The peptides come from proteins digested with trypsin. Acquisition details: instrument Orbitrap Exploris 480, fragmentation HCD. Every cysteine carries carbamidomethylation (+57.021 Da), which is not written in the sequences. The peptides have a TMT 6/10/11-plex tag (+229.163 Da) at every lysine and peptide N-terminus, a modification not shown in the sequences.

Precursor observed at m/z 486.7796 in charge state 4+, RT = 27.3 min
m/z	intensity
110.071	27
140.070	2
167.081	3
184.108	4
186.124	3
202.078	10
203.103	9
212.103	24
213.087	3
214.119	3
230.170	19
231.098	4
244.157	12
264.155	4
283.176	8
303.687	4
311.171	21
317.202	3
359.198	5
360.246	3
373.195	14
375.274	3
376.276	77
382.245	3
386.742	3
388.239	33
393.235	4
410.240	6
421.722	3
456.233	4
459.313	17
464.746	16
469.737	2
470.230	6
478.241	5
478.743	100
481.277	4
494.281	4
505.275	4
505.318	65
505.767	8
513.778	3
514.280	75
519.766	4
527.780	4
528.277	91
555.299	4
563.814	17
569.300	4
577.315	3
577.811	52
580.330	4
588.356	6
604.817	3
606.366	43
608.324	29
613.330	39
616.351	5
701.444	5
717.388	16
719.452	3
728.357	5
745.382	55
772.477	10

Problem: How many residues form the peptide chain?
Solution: The peptide is 13 residues long.

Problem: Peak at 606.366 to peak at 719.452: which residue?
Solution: Delta = 113.086; match: leucine or isoleucine (L/I) (residue mass 113.084).

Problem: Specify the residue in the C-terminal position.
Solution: Lysine, symbol K.

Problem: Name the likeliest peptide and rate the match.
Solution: YTNHPNVVALTEK
Estimated confidence: 99%
Lower-ranked matches: none in contention

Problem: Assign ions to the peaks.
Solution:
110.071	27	imm. H
140.070	2	?
167.081	3	?
184.108	4	int(PN-CO)
186.124	3	int(NV-CO)
202.078	10	?
203.103	9	int(TE-CO)
212.103	24	int(PN)
213.087	3	int(TE-H2O)
214.119	3	int(NV)
230.170	19	intact tag
231.098	4	int(TE)
244.157	12	y(2)-H2O 2+
264.155	4	?
283.176	8	?
303.687	4	y(3) 2+
311.171	21	int(PNV)
317.202	3	?
359.198	5	?
360.246	3	?
373.195	14	b(4) 2+
375.274	3	?
376.276	77	y(1)
382.245	3	?
386.742	3	y(5)-H2O 2+
388.239	33	?
393.235	4	b(1)
410.240	6	int(PNVV)
421.722	3	b(5) 2+
456.233	4	?
459.313	17	?
464.746	16	?
469.737	2	b(6)-H2O 2+
470.230	6	b(6)-NH3 2+
478.241	5	?
478.743	100	b(6) 2+
481.277	4	int(PNVVA)
494.281	4	b(2)
505.275	4	?
505.318	65	y(2)
505.767	8	?
513.778	3	?
514.280	75	?
519.766	4	b(7)-NH3 2+
527.780	4	?
528.277	91	b(7) 2+
555.299	4	?
563.814	17	?
569.300	4	b(8)-NH3 2+
577.315	3	?
577.811	52	b(8) 2+
580.330	4	a(3)
588.356	6	y(3)-H2O
604.817	3	b(9)-NH3 2+
606.366	43	y(3)
608.324	29	b(3)
613.330	39	b(9) 2+
616.351	5	?
701.444	5	y(4)-H2O
717.388	16	a(4)
719.452	3	y(4)
728.357	5	b(4)-NH3
745.382	55	b(4)
772.477	10	y(5)-H2O

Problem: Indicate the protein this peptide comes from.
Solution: Acyl-CoA dehydrogenase (AOB46_11040, A0A0N1KSR3, Chryseobacterium indologenes), residues 569 to 581; it is shared, with other genes numbering 4.

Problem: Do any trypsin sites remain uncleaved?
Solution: Zero missed sites.